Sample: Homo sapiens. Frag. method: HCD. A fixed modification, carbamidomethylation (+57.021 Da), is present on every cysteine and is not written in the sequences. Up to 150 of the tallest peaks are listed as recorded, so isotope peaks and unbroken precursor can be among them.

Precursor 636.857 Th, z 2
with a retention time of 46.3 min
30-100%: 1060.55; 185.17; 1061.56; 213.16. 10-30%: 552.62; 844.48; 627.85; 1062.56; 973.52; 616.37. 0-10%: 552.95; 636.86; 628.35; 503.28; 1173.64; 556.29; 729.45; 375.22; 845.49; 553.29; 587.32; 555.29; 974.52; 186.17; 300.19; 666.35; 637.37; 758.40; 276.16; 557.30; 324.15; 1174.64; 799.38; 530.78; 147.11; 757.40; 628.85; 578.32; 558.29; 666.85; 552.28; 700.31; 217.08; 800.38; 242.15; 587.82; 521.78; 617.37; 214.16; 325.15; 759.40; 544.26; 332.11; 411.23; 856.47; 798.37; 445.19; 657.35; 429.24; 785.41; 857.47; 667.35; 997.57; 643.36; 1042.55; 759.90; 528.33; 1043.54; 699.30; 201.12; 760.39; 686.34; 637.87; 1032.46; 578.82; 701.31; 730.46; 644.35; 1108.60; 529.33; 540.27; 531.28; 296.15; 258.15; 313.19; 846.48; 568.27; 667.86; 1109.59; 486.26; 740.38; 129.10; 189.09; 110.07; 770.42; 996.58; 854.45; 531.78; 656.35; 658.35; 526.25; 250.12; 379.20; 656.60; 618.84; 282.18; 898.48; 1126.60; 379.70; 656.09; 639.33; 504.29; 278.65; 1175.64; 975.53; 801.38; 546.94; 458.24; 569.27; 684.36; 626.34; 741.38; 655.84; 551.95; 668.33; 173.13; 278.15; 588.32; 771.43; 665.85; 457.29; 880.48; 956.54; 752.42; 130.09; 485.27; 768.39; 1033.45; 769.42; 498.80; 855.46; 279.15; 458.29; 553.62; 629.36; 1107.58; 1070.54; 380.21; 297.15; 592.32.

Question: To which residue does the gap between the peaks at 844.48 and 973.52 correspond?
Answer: Peak-to-peak difference 129.04; matches glutamate (E), residue mass 129.04.

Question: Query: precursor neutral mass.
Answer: M = (m/z − 1.00728) × 2 = 1271.699 Da.

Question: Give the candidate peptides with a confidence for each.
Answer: VLSEDLLQVEK
Conf.: very strong, 99%

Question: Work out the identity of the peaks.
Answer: y1-H2O = 129.10, y1-NH3 = 130.09, y1 = 147.11, LS-CO internal = 173.13, a2 = 185.17, a2 13C = 186.17, SE-CO internal = 189.09, LS internal = 201.12, b2 = 213.16, b2 13C = 214.16, SE internal = 217.08, LQ internal = 242.15, y2-H2O = 258.15, y2 = 276.16, b3-H2O = 282.18, b3 = 300.19, SED internal = 332.11, y3 = 375.22, b4-H2O = 411.23, b4 = 429.24, LSED internal = 445.19, y4-H2O = 485.27, y4-NH3 = 486.26, y4 = 503.28, y4 13C = 504.29, y9-H2O++ = 521.78, b5-H2O = 526.25, y9++ = 530.78, y9++ 13C = 531.28, y9++ 13C2 = 531.78, b5 = 544.26, y10-H2O++ = 578.32, y10-H2O++ 13C = 578.82, y10++ = 587.32, y10++ 13C = 587.82, y10++ 13C2 = 588.32, y5 = 616.37, y5 13C = 617.37, prec-H2O++ = 627.85, prec-H2O++ 13C = 628.35, prec-H2O++ 13C2 = 628.85, a6 = 629.36, b6-H2O = 639.33, b6 = 657.35, b6 13C = 658.35, y6 = 729.45, y6 13C = 730.46, b7-H2O = 752.42, y7 = 844.48, y7 13C = 845.49, y7 13C2 = 846.48, b8-H2O = 880.48, b8 = 898.48, y8 = 973.52, y8 13C = 974.52, y8 13C2 = 975.53, y9-H2O = 1042.55, y9-NH3 = 1043.54, y9 = 1060.55, y9 13C = 1061.56, y9 13C2 = 1062.56, b10 = 1126.60, y10 = 1173.64, y10 13C = 1174.64, y10 13C2 = 1175.64